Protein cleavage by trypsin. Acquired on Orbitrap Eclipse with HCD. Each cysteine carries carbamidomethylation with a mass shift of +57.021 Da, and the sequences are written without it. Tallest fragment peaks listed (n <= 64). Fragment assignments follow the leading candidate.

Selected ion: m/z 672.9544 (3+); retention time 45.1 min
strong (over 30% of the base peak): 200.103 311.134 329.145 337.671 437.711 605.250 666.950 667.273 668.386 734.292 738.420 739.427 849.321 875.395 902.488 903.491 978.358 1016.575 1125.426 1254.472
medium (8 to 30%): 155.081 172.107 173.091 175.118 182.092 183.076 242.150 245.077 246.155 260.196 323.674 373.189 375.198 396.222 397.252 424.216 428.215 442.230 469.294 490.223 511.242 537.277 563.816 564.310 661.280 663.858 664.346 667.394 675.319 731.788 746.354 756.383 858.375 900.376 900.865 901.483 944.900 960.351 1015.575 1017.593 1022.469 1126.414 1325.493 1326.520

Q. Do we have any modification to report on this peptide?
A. No, none.

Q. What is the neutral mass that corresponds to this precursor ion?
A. 2015.841 Da, the result of (m/z minus 1.00728) times 3.

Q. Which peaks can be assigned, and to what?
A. 172.107 is a2; 175.118 is y1; 182.092 is b2-H2O; 183.076 is b2-NH3; 200.103 is b2; 242.150 is QL internal; 245.077 is ED internal; 246.155 is y2; 311.134 is b3-NH3; 337.671 is b6-H2O++; 373.189 is b7-H2O++; 375.198 is y3; 424.216 is b4-NH3; 437.711 is b8-H2O++; 490.223 is y4; 511.242 is b9-H2O++; 537.277 is b5-H2O; 605.250 is y5; 666.950 is p-H2O+++; 667.273 is p-NH3+++; 675.319 is b6-NH3; 731.788 is y12++; 734.292 is y6; 746.354 is b7-NH3; 849.321 is y7; 875.395 is b8-NH3; 900.376 is y15-H2O++; 900.865 is y15-NH3++; 944.900 is y16++; 960.351 is y8-H2O; 978.358 is y8; 1022.469 is b9-NH3; 1125.426 is y9; 1254.472 is y10; 1325.493 is y11

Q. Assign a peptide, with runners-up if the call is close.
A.
- QAQLNHAEFEDEDDEAR - almost certain, 99%
Looks chimeric with: EAQLYAAQAHLK (2+), giving 260.196 is y2; 329.145 is b3; 397.252 is y3; 442.230 is b4; 738.420 is y7; 901.483 is y8